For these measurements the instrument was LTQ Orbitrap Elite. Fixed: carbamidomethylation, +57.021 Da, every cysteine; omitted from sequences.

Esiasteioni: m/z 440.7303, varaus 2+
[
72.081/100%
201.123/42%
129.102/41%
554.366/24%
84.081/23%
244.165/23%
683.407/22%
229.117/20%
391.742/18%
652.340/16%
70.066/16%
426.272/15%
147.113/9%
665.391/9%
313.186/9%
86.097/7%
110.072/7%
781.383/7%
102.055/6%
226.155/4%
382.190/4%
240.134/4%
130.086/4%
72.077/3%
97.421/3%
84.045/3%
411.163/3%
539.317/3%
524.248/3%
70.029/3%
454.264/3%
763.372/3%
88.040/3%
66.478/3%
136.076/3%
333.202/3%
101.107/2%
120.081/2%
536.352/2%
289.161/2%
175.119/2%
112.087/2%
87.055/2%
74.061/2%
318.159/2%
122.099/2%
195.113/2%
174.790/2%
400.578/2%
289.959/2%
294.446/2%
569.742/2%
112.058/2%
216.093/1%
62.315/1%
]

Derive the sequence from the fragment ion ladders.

Precursor neutral mass is 879.446 Da (m/z 440.7303, charge state 2+).

Series: y; read from: C-terminus; start: water plus a proton (19.018):
y1 147.113: +128.095 = K
y2 244.165: +97.052 = P
y3 411.163: +166.998 = S(+79.97)
y4 524.248: +113.085 = L/I
y5 652.340: +128.092 = K
y6 781.383: +129.043 = E
Intact peptide (MH+) less the final y ion: 99.07 = V

The match is the peptide VEKIS[Phospho]PK. Its calculated mass is 879.447 Da. Caveat: nothing in these steps tells L from I.

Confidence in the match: 99%
Identified fragments: 147.113 y1 | 244.165 y2 | 411.163 y3 | 524.248 y4 | 652.340 y5 | 781.383 y6 | 229.117 b2 | 129.102 y1-H2O | 130.086 y1-NH3 | 226.155 y2-H2O | 313.186 y3-H3PO4 | 426.272 y4-H3PO4 | 554.366 y5-H3PO4 | 318.159 y5-NH3^2+ | 683.407 y6-H3PO4 | 763.372 y6-H2O | 382.190 y6-H2O^2+ | 539.317 b5-H3PO4 | 201.123 a2 | 391.742 p-H3PO4^2+ | 70.066 immonium P | 72.081 immonium V | 84.045 immonium E-H2O | 84.081 immonium K-NH3 | 86.097 immonium L/I | 101.107 immonium K | 102.055 immonium E